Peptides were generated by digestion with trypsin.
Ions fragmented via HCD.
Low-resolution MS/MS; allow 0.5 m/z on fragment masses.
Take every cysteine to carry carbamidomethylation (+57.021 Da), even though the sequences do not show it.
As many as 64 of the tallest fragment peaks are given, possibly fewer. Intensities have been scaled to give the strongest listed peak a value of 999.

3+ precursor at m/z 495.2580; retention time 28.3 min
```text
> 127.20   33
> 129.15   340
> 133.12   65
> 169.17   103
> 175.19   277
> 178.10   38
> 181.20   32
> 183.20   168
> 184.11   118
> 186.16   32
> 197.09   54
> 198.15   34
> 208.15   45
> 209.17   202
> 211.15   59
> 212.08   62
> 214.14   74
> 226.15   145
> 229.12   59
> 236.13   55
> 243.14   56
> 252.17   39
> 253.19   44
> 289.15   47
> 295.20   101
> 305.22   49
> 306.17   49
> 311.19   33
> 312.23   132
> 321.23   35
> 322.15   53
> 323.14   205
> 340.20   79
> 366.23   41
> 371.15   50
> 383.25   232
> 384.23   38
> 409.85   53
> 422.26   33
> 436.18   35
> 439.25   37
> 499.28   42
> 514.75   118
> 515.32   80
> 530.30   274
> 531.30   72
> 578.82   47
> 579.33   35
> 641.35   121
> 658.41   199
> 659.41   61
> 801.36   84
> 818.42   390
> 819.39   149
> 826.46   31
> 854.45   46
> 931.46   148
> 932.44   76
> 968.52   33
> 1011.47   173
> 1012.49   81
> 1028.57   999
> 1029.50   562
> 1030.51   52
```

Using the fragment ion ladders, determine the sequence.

Precursor neutral mass is 1482.752 Da (m/z 495.2580, charge state 3+).

We read the y series from the C-terminus, starting from water plus a proton (19.018):
y1 175.19: +156.17 = R
y2 312.23: +137.04 = H
y3 383.25: +71.02 = A
y4 530.30: +147.05 = F
y5 658.41: +128.11 = K/Q
y6 818.42: +160.01 = C(+57.02)
y7 931.46: +113.04 = L/I
y8 1028.57: +97.11 = P
MH+ - last y ion: 455.19 = an unresolved gap

Here is the b series, read from the N-terminus and starting from a proton (1.007):
b2 214.14: +213.13 = a gap that fits G + R, or N + V (order open)
b ion 826.46: +612.32 = an unresolved gap

Joining the ladders at b 214.14 and y 1028.57: 242.06 = a gap that fits E + L/I, or K/Q + N (order open)

Reading, N- to C-terminus: (213.13 Da)(242.06 Da)PLC(K/Q)FAHR (unresolved stretches are given as masses). I and L are not distinguished.

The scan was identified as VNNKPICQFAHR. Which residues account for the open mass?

The gap of 213.13 is VN, calculated 213.111.
The gap of 242.06 is NK, calculated 242.138.
Its calculated mass is 1482.751 Da, and the precursor gives 1482.752.

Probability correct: 0.99
Peak identities: y8 at 1028.57, y8 13C at 1029.50, y6 at 818.42, y1 at 175.19, y4 at 530.30, y3 at 383.25, y5 at 658.41, y6 13C at 819.39, y7 at 931.46, y2 at 312.23, y5-NH3 at 641.35, y8²⁺ at 514.75, y2-NH3 at 295.20, y6-NH3 at 801.36, y7 13C at 932.44, b2 at 214.14, y4 13C at 531.30, y5 13C at 659.41, b2-NH3 at 197.09, y6²⁺ at 409.85, y9²⁺ at 578.82, y3-NH3 at 366.23, y3 13C at 384.23, b4-NH3 at 439.25, a2 at 186.16, b7 at 826.46